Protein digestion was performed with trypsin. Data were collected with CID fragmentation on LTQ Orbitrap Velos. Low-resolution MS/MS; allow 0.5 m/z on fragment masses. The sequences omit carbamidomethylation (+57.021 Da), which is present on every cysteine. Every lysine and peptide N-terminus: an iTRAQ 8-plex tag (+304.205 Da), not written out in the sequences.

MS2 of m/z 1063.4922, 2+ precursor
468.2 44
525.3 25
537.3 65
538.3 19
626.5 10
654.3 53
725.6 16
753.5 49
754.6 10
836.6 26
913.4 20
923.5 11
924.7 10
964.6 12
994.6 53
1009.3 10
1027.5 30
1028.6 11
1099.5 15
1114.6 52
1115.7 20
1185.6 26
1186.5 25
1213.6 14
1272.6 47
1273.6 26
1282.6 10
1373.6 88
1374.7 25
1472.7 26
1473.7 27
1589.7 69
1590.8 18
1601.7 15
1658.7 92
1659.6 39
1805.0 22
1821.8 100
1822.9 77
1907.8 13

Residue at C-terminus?
R, that is, arginine.

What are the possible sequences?
YGEVTSASNCTDFQSR - almost certain, 99%

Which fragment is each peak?
468.2: b(1)
525.3: b(2)
537.3: y(4)
538.3: y(4) 13C
626.5: a(3)
654.3: b(3)
753.5: b(4) or y(6)
836.6: b(5)-H2O
913.4: y(7)
923.5: b(6)-H2O
994.6: b(7)-H2O
1027.5: y(8)
1028.6: y(8) 13C
1099.5: b(8)
1114.6: y(9)
1115.7: y(9) 13C
1185.6: y(10)
1186.5: y(10) 13C
1213.6: b(9)
1272.6: y(11)
1273.6: y(11) 13C
1373.6: y(12)
1374.7: y(12) 13C
1472.7: y(13)
1473.7: y(13) 13C
1589.7: b(12)
1590.8: b(12) 13C
1601.7: y(14)
1658.7: y(15)
1659.6: y(15) 13C

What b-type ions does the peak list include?
b1, b2, b3, b8, b9 and b12.